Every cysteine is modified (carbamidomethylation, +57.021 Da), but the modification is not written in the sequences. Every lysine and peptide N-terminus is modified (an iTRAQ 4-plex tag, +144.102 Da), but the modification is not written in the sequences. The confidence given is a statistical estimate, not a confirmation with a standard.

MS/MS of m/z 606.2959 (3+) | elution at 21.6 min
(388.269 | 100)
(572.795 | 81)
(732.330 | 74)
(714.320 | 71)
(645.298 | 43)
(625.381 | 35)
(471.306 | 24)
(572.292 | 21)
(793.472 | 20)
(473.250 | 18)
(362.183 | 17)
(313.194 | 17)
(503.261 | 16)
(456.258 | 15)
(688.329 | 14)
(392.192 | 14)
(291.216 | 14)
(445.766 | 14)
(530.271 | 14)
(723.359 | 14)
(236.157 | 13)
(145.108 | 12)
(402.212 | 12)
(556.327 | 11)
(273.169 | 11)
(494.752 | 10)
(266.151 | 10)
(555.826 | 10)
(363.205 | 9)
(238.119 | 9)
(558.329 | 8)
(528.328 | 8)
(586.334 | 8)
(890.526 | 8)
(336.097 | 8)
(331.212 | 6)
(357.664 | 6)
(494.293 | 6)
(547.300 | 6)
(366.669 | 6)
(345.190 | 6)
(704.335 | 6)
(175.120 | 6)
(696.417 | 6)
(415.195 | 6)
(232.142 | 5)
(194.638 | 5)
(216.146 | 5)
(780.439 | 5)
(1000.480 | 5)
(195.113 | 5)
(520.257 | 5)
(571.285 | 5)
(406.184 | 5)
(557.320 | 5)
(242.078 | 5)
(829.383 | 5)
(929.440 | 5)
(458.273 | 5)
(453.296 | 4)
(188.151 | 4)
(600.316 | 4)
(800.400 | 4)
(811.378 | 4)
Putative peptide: QEAGDSPPPAPGT[+79.9663]PK 99%
Modified residues: phosphorylation on T13
Formula: C70[13C]6H122N19[15N]2O28P
Theoretical neutral mass: 1815.8648 Da
Precursor error: +0.6 ppm
Intensity explained: 65%
Cleavages seen: 10 of 14
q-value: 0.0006
Protein match: Transcription initiation factor TFIID subunit 6 (TAF6, P49848)
Measured neutral mass: 1815.866 Da
Stretches of unproven order: P8-A10, P11-T13
Interpreted peaks: 145.11: cleaved tag, 194.64: y2++, 195.11: int(PP), 236.16: y3-H3PO4++, 266.15: int(PPA), 273.17: b1, 291.22: y1, 313.19: y5-H3PO4++, 336.10: int(PGT[+79.9663]), 362.18: y5++, 363.21: int(PPPA), 388.27: y2, 402.21: b2, 445.77: y8-H3PO4++, 471.31: y3-H3PO4, 473.25: b3, 494.29: y9-H3PO4++, 494.75: y8++, 528.33: y4-H3PO4, 530.27: b4, 625.38: y5-H3PO4, 645.30: b5, 696.42: y6-H3PO4, 704.34: a6, 714.32: b6-H2O, 723.36: y5, 732.33: b6, 793.47: y7-H3PO4, 811.38: b7-H2O, 829.38: b7, 890.53: y8-H3PO4

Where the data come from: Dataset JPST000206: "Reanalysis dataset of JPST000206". The sample was taken from Homo sapiens. Conditions of this sample: strain: HCT116; material: cells; extract: IMAC phosphopeptide enrichment; itraq mix: metastatic clone (116, 117) and non-metastatic parent clone (114, 115). For digestion, trypsin was used. Mass spectrometer: LTQ Orbitrap Velos.